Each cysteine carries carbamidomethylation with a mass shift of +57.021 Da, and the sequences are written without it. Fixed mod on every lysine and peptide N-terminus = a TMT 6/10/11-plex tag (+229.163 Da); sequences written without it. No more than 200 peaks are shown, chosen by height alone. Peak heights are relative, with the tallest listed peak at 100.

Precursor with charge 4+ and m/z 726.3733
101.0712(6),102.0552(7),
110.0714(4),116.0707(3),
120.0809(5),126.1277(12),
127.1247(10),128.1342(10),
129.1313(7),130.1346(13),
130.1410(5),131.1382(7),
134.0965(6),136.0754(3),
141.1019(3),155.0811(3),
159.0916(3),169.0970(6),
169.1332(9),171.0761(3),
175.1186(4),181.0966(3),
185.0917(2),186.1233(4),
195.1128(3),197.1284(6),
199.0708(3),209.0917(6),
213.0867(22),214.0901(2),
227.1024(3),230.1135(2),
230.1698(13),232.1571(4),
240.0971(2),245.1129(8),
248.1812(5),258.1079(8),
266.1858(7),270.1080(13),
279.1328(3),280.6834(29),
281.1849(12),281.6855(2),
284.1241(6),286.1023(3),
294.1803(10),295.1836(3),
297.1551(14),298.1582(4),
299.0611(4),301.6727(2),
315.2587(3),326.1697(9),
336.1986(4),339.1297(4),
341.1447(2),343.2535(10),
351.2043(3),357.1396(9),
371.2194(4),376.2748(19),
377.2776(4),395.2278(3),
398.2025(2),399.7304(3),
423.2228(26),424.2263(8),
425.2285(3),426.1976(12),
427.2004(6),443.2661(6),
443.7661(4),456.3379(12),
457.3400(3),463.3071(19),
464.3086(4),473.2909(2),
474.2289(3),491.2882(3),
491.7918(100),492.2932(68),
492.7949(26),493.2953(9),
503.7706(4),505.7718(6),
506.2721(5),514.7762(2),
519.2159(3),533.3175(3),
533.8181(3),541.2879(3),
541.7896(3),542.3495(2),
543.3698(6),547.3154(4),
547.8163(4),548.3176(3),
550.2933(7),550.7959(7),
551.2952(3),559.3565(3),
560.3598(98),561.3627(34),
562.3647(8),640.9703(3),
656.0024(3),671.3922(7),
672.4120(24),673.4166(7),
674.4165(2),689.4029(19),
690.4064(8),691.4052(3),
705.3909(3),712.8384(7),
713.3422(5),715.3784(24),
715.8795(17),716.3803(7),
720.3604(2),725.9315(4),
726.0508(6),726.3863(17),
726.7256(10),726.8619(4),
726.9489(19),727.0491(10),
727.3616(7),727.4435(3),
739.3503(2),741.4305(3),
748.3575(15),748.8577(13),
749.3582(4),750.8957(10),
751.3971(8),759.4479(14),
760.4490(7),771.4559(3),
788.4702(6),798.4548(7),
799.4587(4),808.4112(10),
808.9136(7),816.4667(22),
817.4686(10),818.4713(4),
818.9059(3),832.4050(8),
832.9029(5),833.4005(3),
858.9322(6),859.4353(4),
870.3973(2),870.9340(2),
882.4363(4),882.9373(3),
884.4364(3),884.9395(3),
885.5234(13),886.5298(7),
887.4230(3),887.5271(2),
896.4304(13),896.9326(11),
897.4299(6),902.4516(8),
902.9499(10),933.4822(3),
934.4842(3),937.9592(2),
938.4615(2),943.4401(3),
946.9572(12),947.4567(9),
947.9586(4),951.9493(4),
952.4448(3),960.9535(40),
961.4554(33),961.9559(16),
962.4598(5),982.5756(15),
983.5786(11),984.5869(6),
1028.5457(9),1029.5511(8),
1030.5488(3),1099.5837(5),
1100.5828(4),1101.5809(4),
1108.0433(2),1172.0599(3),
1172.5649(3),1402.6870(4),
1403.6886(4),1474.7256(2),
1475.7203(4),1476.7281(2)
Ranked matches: unidentified

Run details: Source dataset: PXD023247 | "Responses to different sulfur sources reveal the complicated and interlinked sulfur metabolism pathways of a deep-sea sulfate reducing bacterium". Taxonomy: Oceanidesulfovibrio marinus. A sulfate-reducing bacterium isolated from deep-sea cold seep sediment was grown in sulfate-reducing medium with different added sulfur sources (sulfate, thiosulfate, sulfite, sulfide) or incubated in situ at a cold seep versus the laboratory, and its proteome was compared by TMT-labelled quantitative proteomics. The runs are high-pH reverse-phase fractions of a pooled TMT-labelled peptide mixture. Experimental condition: run type: fraction series; strain: CS1; material: cells. The peptides come from proteins digested with trypsin. The fragmentation method was HCD, and the measurements were made on Q Exactive Plus.